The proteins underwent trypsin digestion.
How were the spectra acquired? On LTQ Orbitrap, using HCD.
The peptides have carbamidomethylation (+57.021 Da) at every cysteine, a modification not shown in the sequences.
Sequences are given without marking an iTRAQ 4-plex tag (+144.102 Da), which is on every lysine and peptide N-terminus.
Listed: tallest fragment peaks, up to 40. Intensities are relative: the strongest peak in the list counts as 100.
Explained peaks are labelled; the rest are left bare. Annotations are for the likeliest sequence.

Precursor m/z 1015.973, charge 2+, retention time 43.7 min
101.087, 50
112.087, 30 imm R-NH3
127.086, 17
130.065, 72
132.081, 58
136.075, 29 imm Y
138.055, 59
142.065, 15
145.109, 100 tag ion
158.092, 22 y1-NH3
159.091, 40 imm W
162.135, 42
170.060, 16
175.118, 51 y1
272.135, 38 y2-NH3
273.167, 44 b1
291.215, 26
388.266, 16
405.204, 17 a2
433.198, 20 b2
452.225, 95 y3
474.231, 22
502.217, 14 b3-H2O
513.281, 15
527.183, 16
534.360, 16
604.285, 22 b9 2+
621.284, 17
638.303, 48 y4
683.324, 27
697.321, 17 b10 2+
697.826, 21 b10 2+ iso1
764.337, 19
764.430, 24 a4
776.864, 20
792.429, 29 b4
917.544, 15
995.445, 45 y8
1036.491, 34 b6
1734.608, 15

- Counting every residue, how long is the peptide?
  14 residues long.

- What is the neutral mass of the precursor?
  M = (m/z − 1.00728) × 2 = 2029.931 Da.

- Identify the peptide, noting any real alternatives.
  1. QCSKEDGGGWWYNR, 99%

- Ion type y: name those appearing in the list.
  y1, y3, y4 and y8.

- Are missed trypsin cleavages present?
  1 (after K4).

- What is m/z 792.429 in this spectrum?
  It is b4 at m/z 792.429: the first 4 residues (QCSK), charge 1+.

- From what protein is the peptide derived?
  Fibrinogen beta chain (FGB, P02675), residues 423 to 436.